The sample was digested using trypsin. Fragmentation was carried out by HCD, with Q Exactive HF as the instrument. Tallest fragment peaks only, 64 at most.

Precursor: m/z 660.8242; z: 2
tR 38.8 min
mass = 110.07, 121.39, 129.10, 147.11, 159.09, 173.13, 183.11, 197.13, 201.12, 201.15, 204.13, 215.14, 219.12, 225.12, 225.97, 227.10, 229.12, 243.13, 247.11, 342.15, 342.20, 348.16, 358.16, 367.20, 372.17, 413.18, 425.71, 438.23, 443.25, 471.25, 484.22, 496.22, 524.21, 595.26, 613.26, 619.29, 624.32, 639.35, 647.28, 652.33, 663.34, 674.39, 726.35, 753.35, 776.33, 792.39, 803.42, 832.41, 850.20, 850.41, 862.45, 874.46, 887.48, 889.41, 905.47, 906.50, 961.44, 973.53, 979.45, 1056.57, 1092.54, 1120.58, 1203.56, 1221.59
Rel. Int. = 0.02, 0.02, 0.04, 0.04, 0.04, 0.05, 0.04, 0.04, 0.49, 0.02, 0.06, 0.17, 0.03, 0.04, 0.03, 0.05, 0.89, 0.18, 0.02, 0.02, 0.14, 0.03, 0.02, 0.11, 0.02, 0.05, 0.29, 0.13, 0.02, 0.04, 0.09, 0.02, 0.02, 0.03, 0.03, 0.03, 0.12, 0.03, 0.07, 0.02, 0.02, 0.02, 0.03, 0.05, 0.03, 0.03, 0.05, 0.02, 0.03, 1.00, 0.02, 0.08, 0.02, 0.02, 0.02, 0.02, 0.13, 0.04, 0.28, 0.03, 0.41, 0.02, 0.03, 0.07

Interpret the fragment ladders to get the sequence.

A precursor at m/z 660.8242 with charge 2+ means a neutral mass of 1319.634 Da.

y series (read from the C-terminus; start 19.018, water plus a proton):
y1 147.11: +128.09 = K
y2 204.13: +57.02 = G
y3 367.20: +163.07 = Y
y4 438.23: +71.03 = A
y5 624.32: +186.09 = W
y6 753.35: +129.03 = E
y7 850.41: +97.06 = P
y8 979.45: +129.04 = E
y9 1092.54: +113.09 = L/I
y10 1221.59: +129.05 = E
Mass difference, last y ion to MH+: 99.05 = V

b series from the N-terminal end, starting value H+ (1.007):
b2 229.12: +228.11 = a gap that could be D + L/I, or E + V, or M + P
b3 342.20: +113.08 = L/I
b4 471.25: +129.05 = E

Match: VEIEPEWAYGK, calculated mass 1319.640 Da. Caveat: nothing in these steps tells L from I.

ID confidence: 0.99
Assignments: {"y_1-H2O": 129.10, "y_1": 147.11, "imm. W": 159.09, "a_2": 201.12, "y_2": 204.13, "internal-EI-CO": 215.14, "internal-EI-H2O": 225.12, "internal-EP": 227.10, "b_2": 229.12, "internal-EI": 243.13, "b_3": 342.20, "y_3": 367.20, "internal-PEW": 413.18, "y_7++": 425.71, "y_4": 438.23, "a_4": 443.25, "b_4": 471.25, "internal-PEWA": 484.22, "y_5": 624.32, "internal-PEWAY": 647.28, "y_6": 753.35, "y_7": 850.41, "y_8-H2O": 961.44, "y_8": 979.45, "y_9": 1092.54, "y_10": 1221.59}
Likely co-fragmented peptide: TVM[Oxidation]VAEALDISR [z=2] - b_3 348.16, y_6 674.39, y_7 803.42, y_8 874.46, y_9 973.53